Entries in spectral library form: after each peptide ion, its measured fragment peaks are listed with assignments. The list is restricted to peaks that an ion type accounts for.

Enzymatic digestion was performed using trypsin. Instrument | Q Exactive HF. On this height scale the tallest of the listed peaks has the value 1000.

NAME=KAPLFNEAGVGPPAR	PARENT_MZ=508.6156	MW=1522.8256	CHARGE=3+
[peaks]
120.081|810 "imm(F)"
127.086|125 "GP-28 internal"
129.102|1000 "GV-28 internal"
155.081|179 "GP internal"
157.097|100 "GV internal"
169.097|116 "AP internal"
175.119|392 "y1"
183.112|129 "b2-17"
200.139|156 "b2"
244.094|112 "NE internal"
326.184|128 "y3-17"
343.207|288 "y3"
440.266|206 "y4"
497.281|748 "y5"
596.361|155 "y6"
653.369|371 "y7"
END
Probability: 99%

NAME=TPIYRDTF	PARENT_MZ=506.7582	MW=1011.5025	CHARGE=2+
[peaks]
120.081|592 "imm(F)"
136.076|517 "imm(Y)"
171.113|332 "a2"
183.149|624 "PI-28 internal"
199.108|132 "b2"
211.144|149 "PI internal"
521.237|101 "y4-17"
538.263|109 "y4"
701.326|1000 "y5"
814.407|747 "y6"
911.462|104 "y7"
END
Probability: 98%